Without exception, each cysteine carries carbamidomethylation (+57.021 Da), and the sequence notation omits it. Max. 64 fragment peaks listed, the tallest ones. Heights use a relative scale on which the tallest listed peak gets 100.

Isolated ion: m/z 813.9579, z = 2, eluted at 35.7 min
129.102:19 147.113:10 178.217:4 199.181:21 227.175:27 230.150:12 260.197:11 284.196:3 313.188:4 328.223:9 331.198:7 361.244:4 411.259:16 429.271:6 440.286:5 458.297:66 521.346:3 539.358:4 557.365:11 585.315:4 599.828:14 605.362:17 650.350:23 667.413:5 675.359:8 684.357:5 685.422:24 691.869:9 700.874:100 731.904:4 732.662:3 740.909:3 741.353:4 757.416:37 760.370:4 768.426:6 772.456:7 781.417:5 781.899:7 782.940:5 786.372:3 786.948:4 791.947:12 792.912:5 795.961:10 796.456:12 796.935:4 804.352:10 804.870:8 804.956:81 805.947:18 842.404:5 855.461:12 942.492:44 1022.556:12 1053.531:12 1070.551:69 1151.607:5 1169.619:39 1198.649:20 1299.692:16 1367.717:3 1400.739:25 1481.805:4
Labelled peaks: [(700.87, "y12^2"), (804.96, "p-18^2"), (1070.55, "y9"), (458.30, "y4"), (942.49, "y8"), (1169.62, "b10"), (757.42, "y13^2"), (227.18, "b2"), (1400.74, "y12"), (685.42, "b6"), (650.35, "y11^2"), (199.18, "a2"), (1198.65, "y10"), (129.10, "y1-18"), (605.36, "y5"), (411.26, "b4-18"), (1299.69, "y11"), (599.83, "y10^2"), (230.15, "int. TK"), (1053.53, "y9-17"), (1022.56, "b9"), (855.46, "y7"), (557.37, "b5"), (260.20, "y2"), (147.11, "y1"), (328.22, "b3"), (691.87, "y12-18^2"), (675.36, "b12-18^2"), (772.46, "b7"), (331.20, "int. TTK"), (429.27, "b4"), (768.43, "y6"), (440.29, "y4-18"), (667.41, "b6-18"), (1151.61, "b10-18"), (684.36, "b12^2"), (539.36, "b5-18"), (731.90, "b13-18^2"), (585.32, "b10^2"), (361.24, "y3"), (313.19, "int. TTK-18"), (1367.72, "b12"), (740.91, "b13^2")]
Ranked matches:
1. ILTTKQSSYFPTLK (prob. 0.99)
Formula: C76H123N17O22; Calculated monoisotopic mass: 1625.9029 Da; Backbone bonds with an ion: 13 of 13; Measured neutral mass: 1625.901 Da; Residues whose order the peaks leave open: none

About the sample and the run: The sample: run type: standard. The technique used to fragment the peptides was HCD. Material: synthetic peptides.